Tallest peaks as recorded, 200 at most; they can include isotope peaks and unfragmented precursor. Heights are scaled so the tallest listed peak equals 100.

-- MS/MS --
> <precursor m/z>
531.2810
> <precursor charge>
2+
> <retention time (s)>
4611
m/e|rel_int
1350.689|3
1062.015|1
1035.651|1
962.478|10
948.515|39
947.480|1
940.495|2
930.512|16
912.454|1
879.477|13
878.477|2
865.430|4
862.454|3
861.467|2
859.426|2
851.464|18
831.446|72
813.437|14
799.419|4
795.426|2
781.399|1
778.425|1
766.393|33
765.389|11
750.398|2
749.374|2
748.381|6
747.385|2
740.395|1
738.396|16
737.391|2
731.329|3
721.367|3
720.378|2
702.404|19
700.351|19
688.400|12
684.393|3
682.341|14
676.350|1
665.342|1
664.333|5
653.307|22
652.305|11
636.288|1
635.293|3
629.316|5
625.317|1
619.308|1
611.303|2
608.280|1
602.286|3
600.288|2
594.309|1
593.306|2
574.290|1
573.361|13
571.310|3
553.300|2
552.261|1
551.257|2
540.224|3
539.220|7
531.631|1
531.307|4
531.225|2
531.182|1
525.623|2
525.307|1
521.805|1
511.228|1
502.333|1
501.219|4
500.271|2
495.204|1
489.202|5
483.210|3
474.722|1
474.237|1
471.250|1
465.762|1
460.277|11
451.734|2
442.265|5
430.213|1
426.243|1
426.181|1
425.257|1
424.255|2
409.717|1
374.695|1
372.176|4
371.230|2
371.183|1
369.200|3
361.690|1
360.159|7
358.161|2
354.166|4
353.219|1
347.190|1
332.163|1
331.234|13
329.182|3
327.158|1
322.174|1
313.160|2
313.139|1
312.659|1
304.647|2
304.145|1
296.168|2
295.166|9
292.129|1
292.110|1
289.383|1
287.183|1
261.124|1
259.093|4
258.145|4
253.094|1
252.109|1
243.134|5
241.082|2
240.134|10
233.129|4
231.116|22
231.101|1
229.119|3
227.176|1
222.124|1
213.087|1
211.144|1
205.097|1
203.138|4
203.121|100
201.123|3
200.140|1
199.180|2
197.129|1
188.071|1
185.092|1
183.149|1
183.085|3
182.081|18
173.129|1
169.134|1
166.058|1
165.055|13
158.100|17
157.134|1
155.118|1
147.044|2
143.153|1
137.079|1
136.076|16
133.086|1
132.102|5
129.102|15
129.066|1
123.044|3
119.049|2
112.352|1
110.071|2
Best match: MVEELEKAL
Estimated probability: 99%
Modified residues: none
Chemical formula: C46H80N10O16S
Precursor error: -0.0 ppm
Intensity explained: 44%
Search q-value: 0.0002
Protein match: Lysine--tRNA ligase (KARS1, Q15046)
Location: 396-404
Species: Homo sapiens
Fragment ions: 132.102 -> y1 +L, 203.138 -> y2 +A, 331.234 -> y3 +K, 460.277 -> y4 +E, 573.361 -> y5 +L, 287.183 -> y5^2, 702.404 -> y6 +E, 831.446 -> y7 +E, 930.512 -> y8 +V, 465.762 -> y8^2, 231.116 -> b2 +MV, 360.159 -> b3 +E, 489.202 -> b4 +E, 602.286 -> b5 +L, 731.329 -> b6 +E, 859.426 -> b7 +K, 430.213 -> b7^2, 442.265 -> y4-H2O, 684.393 -> y6-H2O, 813.437 -> y7-H2O, 912.454 -> b8-H2O, 203.121 -> a2, 332.163 -> a3, 574.290 -> a5, 200.140 -> internal KA, 201.123 -> internal VE-CO, 229.119 -> internal VE, 240.134 -> internal EK-H2O, 241.082 -> internal EE-H2O, 243.134 -> internal EL, 258.145 -> internal EK, 259.093 -> internal EE, 329.182 -> internal EKA, 353.219 -> internal LEK-H2O, 354.166 -> internal EEL-H2O, 358.161 -> internal VEE, 371.230 -> internal LEK, 372.176 -> internal EEL, 500.271 -> internal ELEK, 501.219 -> internal EELE

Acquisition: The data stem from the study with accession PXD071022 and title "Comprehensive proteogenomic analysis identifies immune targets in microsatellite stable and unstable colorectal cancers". This one is from Homo sapiens. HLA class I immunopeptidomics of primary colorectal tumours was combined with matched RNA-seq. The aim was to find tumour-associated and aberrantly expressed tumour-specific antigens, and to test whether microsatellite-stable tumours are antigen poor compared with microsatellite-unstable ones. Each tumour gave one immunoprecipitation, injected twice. Experimental condition: material: primary tumor tissue (rectum); clinical group: rectum adenocarcinoma; extract: HLA class I peptides (W6/32 immunoprecipitation). These are peptides measured without any protease digest. Instrument of acquisition: Orbitrap Ascend.